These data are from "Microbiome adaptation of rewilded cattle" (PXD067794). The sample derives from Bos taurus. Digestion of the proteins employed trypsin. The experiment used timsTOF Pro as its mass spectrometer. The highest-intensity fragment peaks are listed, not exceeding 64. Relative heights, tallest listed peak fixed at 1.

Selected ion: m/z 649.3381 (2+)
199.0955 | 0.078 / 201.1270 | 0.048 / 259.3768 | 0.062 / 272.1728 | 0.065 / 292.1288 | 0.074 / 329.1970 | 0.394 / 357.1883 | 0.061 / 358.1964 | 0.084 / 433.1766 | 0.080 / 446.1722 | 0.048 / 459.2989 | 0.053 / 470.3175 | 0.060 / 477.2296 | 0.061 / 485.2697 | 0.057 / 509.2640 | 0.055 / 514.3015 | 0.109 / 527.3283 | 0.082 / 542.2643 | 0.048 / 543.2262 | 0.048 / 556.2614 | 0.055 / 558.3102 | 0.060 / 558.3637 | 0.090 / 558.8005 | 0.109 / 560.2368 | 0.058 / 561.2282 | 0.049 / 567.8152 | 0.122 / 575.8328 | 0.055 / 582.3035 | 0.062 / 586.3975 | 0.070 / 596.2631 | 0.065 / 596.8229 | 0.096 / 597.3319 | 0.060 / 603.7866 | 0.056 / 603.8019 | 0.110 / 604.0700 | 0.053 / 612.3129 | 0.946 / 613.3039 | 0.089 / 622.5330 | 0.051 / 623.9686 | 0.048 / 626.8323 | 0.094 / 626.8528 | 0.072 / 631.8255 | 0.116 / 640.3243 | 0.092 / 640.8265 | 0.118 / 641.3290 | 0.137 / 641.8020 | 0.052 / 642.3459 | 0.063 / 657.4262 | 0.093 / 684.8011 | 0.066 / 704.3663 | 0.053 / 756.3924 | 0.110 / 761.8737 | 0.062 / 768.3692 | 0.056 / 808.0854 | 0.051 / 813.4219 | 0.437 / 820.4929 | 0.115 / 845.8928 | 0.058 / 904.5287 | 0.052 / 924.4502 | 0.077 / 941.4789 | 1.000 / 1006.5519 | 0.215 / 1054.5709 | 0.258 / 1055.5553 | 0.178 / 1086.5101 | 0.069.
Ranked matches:
* [+57.0215]-WLQGNQELPR (probable, 85%)
* anything else (unlikely, 15%)
Chemical formula: C57H88N18O17 | Monoisotopic mass: 1296.6575 Da | Precursor error: +3.2 ppm | Backbone bonds with an ion: 7 of 9 | Observed mass: 1296.662 Da | Order taken from the database: E7-L8, P9-R10
Identified fragments:
272.1728  y2
514.3015  y4
642.3459  y5
756.3924  y6
813.4219  y7
941.4789  y8
1054.5709  y9
357.1883  b2
542.2643  b4
924.4502  y8-NH3
329.1970  a2
640.3243  parent-H2O^2
640.8265  parent-NH3^2
641.3290  parent-NH3^2 13C